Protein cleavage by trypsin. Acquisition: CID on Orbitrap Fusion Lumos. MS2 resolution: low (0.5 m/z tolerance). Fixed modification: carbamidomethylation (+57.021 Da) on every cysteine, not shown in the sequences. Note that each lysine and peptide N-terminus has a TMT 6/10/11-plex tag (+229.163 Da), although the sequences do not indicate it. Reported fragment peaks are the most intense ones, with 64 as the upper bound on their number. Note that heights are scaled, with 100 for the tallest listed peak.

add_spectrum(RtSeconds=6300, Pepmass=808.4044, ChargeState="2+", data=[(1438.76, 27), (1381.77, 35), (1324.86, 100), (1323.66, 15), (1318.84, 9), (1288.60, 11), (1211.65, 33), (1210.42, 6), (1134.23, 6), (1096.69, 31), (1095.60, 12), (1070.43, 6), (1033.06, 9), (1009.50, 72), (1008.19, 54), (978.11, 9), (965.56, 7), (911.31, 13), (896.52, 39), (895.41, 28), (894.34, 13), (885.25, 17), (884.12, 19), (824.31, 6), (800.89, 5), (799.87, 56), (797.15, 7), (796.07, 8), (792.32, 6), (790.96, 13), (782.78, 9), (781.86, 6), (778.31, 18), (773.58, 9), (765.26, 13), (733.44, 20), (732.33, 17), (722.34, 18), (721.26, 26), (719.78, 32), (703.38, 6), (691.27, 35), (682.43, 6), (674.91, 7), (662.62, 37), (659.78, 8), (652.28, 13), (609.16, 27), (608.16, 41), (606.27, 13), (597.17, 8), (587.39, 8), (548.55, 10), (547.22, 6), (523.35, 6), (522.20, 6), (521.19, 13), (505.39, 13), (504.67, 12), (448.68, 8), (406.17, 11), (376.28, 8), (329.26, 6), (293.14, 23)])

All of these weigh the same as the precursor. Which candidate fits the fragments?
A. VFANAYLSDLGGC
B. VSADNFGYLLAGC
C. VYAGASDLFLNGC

Result: A, VFANAYLSDLGGC. Matched b and y ion counts: 14 for A, 1 for B and 3 for C.

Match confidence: firm, 99%
Assigned peaks: y3 at 293.14, b1 at 329.26, y4 at 406.17, y5 at 521.19, b3 at 547.22, y6 at 608.16, y7-H2O at 703.38, y7 at 721.26, b5 at 732.33, b6 at 895.41, b8 at 1095.60, b9 at 1210.42, b10 at 1323.66